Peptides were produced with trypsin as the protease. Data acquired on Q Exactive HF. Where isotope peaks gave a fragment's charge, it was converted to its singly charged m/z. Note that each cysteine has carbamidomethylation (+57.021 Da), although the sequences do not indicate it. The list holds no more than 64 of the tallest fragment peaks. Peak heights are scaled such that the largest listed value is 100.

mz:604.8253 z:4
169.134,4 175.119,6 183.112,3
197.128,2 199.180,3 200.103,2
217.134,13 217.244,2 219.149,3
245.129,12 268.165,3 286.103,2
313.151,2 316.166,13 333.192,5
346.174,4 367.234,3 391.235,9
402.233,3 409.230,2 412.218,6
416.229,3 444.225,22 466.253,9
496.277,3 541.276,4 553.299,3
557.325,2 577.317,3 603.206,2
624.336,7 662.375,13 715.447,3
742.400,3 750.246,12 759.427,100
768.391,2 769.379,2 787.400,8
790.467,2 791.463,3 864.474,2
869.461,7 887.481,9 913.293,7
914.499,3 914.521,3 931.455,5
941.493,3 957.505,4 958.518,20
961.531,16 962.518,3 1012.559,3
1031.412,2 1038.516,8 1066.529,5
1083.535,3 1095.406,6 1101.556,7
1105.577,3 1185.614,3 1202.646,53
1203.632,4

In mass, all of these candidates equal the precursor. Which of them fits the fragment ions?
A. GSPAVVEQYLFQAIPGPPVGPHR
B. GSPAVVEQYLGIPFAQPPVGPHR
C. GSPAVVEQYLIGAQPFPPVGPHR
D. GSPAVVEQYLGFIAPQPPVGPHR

Choose B, GSPAVVEQYLGIPFAQPPVGPHR. Match counts for b and y ions: 9 for A, 15 for B, 10 for C and 11 for D.

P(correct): 0.99
Fragment matches: [(169.13, "int(PV-CO)"), (175.12, "y1"), (197.13, "int(PV)"), (200.10, "int(AQ)"), (217.13, "int(PF-CO)"), (245.13, "int(PF)"), (268.17, "int(PAV)"), (313.15, "b4"), (316.17, "int(PFA)"), (367.23, "int(PAVV)"), (409.23, "y3"), (412.22, "b5"), (444.23, "int(PFAQ)"), (466.25, "y4"), (496.28, "int(PAVVE)"), (541.28, "int(PFAQP)"), (553.30, "y10++"), (624.34, "int(PAVVEQ)"), (662.38, "y6"), (742.40, "y7-NH3"), (759.43, "y7"), (768.39, "b8"), (887.48, "y8"), (931.46, "b9"), (941.49, "y9-NH3"), (958.52, "y9"), (1083.54, "b11-H2O"), (1101.56, "b11"), (1105.58, "y10"), (1185.61, "y11-NH3"), (1202.65, "y11")]